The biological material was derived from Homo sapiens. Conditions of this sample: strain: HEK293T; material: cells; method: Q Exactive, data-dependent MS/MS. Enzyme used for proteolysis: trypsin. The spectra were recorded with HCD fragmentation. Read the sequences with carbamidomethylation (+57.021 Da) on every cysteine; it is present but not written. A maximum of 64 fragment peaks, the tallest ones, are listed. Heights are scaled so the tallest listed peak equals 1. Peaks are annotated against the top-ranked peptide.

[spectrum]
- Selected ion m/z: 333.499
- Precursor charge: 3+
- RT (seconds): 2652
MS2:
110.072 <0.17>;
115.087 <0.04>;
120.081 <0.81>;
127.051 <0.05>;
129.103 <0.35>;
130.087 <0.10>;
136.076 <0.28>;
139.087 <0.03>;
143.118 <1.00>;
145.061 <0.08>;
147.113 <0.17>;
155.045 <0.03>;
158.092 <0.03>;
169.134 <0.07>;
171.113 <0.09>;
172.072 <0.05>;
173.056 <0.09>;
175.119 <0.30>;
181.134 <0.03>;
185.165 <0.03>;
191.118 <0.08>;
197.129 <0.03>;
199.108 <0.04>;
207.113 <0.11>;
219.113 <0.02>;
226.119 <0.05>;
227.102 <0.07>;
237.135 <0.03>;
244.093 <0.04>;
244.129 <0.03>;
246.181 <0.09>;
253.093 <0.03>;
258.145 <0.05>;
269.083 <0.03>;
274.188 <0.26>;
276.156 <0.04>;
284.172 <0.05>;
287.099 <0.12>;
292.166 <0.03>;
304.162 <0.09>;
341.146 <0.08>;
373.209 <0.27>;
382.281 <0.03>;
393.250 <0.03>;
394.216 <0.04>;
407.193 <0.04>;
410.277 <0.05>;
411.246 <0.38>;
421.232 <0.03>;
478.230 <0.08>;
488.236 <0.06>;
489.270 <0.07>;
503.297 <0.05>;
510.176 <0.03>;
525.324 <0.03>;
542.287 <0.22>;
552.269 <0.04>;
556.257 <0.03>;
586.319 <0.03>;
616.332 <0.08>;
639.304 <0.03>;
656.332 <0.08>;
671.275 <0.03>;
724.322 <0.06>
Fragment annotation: 175.119 [y1], 274.188 [y2], 411.246 [y3], 542.287 [y4], 656.332 [y5], 171.113 [b2], 158.092 [y1-NH3], 394.216 [y3-NH3], 639.304 [y5-NH3], 143.118 [a2], 258.145 [a3], 287.099 [internal DGN], 110.072 [H immonium]
Potential peptides:
#1 GIDGNMHVR [99%]
Modifications: none
Molecular formula: C40H67N15O13S
Explained intensity: 40%
Protein match: Kinesin-like protein KIF3A (KIF3A, Q9Y496)
Organism: Homo sapiens
Observed mass: 997.475 Da
Order not shown by the fragments: G1-I2, D3-G4